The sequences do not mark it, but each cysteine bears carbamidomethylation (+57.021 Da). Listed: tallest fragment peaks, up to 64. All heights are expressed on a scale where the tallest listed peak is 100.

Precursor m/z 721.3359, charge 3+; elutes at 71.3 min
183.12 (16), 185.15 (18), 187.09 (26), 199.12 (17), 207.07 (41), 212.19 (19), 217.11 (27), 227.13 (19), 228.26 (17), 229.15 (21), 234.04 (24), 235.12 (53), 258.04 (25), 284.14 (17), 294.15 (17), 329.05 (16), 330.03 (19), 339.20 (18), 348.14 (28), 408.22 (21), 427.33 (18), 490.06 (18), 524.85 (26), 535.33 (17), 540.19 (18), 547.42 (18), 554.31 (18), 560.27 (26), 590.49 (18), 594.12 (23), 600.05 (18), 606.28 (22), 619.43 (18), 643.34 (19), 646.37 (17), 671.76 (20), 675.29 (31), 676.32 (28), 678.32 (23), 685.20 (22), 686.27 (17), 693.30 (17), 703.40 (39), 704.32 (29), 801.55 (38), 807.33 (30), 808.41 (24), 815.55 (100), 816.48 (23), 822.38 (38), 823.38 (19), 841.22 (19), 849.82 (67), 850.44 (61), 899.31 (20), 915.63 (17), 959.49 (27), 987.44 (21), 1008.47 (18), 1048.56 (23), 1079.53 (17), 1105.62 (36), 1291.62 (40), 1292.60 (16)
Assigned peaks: y2 +SK = 234.04 | y5 +VNL = 560.27 | y6 +D = 675.29 | y7 +F = 822.38 | y9 +PE = 1048.56 | y9++ = 524.85 | y10 +G = 1105.62 | y12 +GE = 1291.62 | y12++ = 646.37 | y15++ +S[Phospho]LK = 850.44 | b2 +FS = 235.12 | b11++ = 606.28 | b3-H2O = 348.14 | a2 = 207.07 | y2-NH3 or b2-H2O = 217.11 | y15-H3PO4++ or b14++ = 801.55 | y16++ or b16-H2O++ = 899.31 | b18-H3PO4++ or b9-H3PO4 = 959.49 | y7 isotope = 823.38 | y12 isotope = 1292.60
Suggested sequence: FSMPS[Phospho]LKGEGPEFDVNLSK
How sure: highly likely, 90%
Mods: phosphorylation on S5
Chemical formula: C93H145N22O33PS
Share of listed intensity explained: 38%
Source protein: Neuroblast differentiation-associated protein AHNAK (AHNAK, Q09666)
Location: 1006-1024

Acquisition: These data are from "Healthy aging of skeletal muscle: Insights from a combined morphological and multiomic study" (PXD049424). The sample material stems from Homo sapiens. Experimental condition: material: skeletal muscle biopsy; clinical group: healthy (no neuromuscular disorder); extract: whole tissue protein lysate, tryptic digest. enzyme=trypsin. How were the spectra acquired? On Orbitrap Fusion Lumos, using HCD. Expect fragment mass errors of up to 0.5 m/z.